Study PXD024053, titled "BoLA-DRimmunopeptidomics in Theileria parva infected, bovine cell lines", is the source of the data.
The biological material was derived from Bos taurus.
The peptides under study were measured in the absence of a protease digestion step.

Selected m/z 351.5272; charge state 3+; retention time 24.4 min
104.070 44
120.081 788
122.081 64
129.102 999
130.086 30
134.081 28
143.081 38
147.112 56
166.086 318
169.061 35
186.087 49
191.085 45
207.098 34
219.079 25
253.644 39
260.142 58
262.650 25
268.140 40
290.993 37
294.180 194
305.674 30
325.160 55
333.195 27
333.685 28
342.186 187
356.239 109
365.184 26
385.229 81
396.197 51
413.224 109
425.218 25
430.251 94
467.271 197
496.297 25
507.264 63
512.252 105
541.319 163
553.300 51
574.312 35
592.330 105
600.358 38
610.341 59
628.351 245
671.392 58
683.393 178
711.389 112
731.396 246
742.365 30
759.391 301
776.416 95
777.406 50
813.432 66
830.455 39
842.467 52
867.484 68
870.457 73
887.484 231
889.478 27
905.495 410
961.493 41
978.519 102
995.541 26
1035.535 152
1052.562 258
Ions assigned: y1 = 166.09, y2 = 294.18, y3 = 425.22, y4 = 512.25, y6 = 711.39, y7 = 867.48, y8 = 995.54, b2 = 186.09, b3 = 342.19, b4 = 413.22, b5 = 541.32, b6 = 628.35, b7 = 759.39, b8 = 887.48, y8-NH3 = 978.52, b2-NH3 = 169.06, b3-NH3 = 325.16, b4-NH3 = 396.20, b5-NH3 2+ = 262.65, b6-H2O = 610.34, b6-H2O 2+ = 305.67, b7-NH3 = 742.37, b8-NH3 = 870.46, a4 = 385.23, a6 = 600.36, a7 = 731.40, parent = 1052.56, internal SM-CO = 191.09, internal SM = 219.08, internal MK = 260.14, internal RAK = 356.24, imm(F) = 120.08
Possible peptides:
- GQRAKSMKF: high, 99%
Monoisotopic mass: 1051.5597 Da
Mass error: +0.1 ppm
Intensity explained: 57%
Bond coverage: 8 of 8
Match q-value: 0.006
Neutral mass: 1051.560 Da
Order not fixed by the main ion series: none